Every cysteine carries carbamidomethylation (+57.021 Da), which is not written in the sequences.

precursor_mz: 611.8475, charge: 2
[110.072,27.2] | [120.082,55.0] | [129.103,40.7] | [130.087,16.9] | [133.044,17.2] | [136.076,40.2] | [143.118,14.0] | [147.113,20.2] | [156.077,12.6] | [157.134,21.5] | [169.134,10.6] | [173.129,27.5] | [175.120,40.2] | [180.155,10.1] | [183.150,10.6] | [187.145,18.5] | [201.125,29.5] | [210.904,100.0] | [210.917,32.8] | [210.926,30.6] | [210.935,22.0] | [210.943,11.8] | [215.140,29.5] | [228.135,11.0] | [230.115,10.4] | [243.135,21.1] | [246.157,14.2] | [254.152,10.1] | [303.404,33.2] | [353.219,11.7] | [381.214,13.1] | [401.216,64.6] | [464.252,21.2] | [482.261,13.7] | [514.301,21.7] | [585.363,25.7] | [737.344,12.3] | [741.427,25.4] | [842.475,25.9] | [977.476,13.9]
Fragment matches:
175.12	y1
401.22	y3
514.30	y4
741.43	y6
842.48	y7
381.21	b4
482.26	b5
464.25	b5-18
254.15	a3
353.22	a4
Top candidate: [-17.0265]-QGIVTQVIPER
Assignment confidence: 98%
PTMs: cyclisation to pyroglutamate on the N-terminus; Share of listed intensity explained: 25%; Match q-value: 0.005; Taxon: Drosophila melanogaster; Measured neutral mass: 1221.680 Da; Stretches of unproven order: Q1-V4, Q6-V7, P9-E10

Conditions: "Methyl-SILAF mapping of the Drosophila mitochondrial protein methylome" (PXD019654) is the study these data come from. Biological source: Drosophila melanogaster. Digestion protease: trypsin. The method of fragmentation was HCD.